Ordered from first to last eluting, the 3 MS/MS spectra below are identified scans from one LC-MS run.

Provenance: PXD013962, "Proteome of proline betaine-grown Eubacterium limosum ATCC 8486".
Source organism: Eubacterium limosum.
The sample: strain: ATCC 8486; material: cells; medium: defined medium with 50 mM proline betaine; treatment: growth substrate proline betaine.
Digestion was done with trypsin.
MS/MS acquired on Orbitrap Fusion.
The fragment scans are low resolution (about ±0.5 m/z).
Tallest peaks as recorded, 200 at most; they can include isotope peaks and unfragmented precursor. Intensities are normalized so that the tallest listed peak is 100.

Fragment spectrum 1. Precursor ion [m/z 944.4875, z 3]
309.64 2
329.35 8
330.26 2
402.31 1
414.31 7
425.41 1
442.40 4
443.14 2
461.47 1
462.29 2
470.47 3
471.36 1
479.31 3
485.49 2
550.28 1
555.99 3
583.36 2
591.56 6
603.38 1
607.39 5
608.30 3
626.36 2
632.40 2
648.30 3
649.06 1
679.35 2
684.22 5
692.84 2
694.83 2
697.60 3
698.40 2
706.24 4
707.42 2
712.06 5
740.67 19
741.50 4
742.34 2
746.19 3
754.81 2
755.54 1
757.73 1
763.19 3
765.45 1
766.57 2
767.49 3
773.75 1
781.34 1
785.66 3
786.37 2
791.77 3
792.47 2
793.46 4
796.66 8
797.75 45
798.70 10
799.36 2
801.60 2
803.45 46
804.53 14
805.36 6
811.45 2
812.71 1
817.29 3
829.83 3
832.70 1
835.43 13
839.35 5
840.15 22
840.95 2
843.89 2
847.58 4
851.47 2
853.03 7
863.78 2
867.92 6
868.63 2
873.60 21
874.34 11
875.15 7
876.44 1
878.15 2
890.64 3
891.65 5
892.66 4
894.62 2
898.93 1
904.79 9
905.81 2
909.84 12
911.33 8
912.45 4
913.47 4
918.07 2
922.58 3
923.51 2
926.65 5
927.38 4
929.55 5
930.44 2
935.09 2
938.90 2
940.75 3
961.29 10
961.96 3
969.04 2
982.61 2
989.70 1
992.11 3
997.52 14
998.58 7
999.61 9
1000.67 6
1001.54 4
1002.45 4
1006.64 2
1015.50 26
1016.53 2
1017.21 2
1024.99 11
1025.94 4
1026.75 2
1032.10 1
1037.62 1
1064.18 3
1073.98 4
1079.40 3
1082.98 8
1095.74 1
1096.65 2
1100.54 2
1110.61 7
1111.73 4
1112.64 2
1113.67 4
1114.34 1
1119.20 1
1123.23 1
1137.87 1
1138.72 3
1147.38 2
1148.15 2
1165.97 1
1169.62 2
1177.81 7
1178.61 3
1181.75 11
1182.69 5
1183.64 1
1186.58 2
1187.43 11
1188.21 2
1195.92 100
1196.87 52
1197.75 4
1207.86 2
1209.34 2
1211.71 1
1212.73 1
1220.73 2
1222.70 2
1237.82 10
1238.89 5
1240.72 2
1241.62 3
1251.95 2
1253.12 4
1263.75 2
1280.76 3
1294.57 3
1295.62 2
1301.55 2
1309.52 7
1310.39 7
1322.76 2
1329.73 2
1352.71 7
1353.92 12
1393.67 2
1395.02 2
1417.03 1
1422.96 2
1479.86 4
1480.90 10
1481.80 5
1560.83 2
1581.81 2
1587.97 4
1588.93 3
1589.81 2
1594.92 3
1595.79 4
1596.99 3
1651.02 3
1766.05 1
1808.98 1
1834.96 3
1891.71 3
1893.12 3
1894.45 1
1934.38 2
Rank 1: TLNIPEDKLNVN[Deamidated]GGAIALGHPVGASGC[Carbamidomethyl]R
How sure: 98%
Matched peaks:
1195.92,y_24++
803.45,y_8
797.75,y_24+++ or y_17++
1015.50,b_20++
873.60,y_26+++
740.67,y_16++
997.52,y_10
804.53,y_8 isotope
835.43,y_25+++
1181.75,y_12
1024.99,y_21++
961.29,y_20++
1237.82,b_11
904.79,y_19++
329.35,b_3
1082.98,y_22++
1352.71,b_12
1309.52,y_26++
1110.61,y_11
998.58,y_10 isotope
712.06,y_15++
1238.89,b_11 isotope
607.39,y_6
1182.69,y_12 isotope
1479.86,y_16
442.40,b_4
847.58,y_18++
1111.73,y_11 isotope
1651.02,b_16
479.31,y_4
1594.92,y_17
922.58,y_9-H2O
1138.72,b_10
1147.38,y_23++
918.07,b_18++
923.51,y_9-H2O isotope

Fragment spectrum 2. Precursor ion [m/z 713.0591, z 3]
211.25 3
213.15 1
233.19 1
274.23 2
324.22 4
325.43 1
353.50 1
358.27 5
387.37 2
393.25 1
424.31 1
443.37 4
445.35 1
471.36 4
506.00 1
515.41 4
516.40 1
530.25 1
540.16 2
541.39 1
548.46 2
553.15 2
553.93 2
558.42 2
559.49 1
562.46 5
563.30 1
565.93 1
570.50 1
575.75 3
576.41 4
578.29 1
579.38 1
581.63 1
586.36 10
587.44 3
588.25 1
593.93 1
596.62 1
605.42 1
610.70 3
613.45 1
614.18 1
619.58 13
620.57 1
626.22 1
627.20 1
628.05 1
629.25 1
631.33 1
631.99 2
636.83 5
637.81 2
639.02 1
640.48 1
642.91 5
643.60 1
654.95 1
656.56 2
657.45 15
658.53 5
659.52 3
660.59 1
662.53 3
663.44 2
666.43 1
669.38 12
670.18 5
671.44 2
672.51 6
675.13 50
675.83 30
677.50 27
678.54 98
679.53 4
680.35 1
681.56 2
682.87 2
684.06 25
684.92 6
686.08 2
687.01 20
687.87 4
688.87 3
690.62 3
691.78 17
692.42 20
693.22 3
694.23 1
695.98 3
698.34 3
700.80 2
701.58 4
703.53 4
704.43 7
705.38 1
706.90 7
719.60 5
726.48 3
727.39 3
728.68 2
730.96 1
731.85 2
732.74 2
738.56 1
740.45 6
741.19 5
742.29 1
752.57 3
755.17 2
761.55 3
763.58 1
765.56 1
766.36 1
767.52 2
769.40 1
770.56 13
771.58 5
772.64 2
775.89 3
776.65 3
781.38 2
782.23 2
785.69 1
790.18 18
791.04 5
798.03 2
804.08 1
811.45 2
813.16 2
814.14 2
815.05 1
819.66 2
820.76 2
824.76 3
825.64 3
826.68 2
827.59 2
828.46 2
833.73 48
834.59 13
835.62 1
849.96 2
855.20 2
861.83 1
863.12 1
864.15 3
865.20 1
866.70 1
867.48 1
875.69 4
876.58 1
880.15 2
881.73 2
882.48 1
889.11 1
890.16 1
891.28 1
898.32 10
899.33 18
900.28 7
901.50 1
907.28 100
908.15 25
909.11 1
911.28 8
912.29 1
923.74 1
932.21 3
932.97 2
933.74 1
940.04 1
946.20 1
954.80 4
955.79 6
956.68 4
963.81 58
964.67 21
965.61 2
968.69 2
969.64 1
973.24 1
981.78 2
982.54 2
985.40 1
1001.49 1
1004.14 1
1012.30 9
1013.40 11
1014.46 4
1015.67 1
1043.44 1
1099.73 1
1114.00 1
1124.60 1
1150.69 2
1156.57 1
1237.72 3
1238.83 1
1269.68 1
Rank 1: LPIFSGNGLSHNELAAQIVR at M+1
How sure: 99%
Matched peaks:
907.28,y_17++
963.81,y_18++
833.73,y_16++
675.83,y_12++
684.06,b_13++
790.18,y_15++
899.33,b_9 or y_8
657.45,y_6
619.58,y_11++ or b_12++
770.56,y_7
1013.40,y_9
586.36,y_5
898.32,y_17-H2O++ or y_17-NH3++
1012.30,y_19++
704.43,y_13++
771.58,y_7 isotope
658.53,y_6 isotope
1014.46,y_9 isotope
324.22,b_3
471.36,b_4
587.44,y_5 isotope
575.75,y_10++
1150.69,y_10

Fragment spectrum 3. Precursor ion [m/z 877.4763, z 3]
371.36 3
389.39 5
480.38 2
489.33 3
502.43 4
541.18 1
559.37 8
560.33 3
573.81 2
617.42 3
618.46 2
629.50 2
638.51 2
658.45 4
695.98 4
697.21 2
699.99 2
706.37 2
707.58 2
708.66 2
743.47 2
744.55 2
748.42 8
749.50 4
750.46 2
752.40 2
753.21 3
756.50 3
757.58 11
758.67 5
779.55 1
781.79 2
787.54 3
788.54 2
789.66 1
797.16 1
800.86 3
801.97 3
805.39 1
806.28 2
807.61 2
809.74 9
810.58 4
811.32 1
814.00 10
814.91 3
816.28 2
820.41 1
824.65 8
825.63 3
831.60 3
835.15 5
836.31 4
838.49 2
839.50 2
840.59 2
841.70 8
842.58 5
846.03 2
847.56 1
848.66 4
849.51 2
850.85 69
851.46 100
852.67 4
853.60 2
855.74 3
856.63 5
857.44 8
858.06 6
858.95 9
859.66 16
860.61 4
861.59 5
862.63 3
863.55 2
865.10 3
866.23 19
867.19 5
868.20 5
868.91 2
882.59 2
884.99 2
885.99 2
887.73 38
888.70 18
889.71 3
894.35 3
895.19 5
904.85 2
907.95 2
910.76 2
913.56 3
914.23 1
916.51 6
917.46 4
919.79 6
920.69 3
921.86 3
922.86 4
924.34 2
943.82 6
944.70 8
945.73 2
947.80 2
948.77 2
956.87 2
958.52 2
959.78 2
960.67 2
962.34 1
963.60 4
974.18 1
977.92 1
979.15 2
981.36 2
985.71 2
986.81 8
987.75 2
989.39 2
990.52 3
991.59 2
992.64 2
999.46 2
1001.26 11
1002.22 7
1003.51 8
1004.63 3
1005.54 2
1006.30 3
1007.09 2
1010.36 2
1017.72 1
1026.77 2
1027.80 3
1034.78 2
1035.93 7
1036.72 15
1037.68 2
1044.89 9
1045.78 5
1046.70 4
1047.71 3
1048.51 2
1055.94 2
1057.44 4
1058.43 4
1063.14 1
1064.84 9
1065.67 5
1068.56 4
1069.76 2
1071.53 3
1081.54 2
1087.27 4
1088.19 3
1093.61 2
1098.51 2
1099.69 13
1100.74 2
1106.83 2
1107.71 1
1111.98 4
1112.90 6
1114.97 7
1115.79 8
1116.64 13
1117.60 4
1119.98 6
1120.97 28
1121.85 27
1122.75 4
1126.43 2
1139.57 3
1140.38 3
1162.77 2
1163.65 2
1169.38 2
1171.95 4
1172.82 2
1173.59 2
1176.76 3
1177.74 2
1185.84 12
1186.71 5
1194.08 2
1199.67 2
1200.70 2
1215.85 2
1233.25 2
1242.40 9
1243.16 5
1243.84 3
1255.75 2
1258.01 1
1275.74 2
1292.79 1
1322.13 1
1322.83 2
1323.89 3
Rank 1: KAM[Oxidation]LQDIAALTGGQVISEEVGLELK at M+1
How sure: 99%
Matched peaks:
887.73,b_8
1120.97,b_22++
888.70,b_8 isotope
1099.69,y_10-NH3
1116.64,y_10
1185.84,b_23++
757.58,b_15++
814.00,b_16++
1242.40,b_24++ or y_24-H2O++
1064.84,b_21++
1003.51,y_9
857.44,b_17++
748.42,b_15-H2O++
559.37,y_5
916.51,y_8
1117.60,y_10 isotope
658.45,y_6
917.46,y_8 isotope
1071.53,b_10
1004.63,y_9 isotope
560.33,y_5 isotope
787.54,y_7
958.52,b_9
1100.74,y_10-NH3 isotope
788.54,y_7 isotope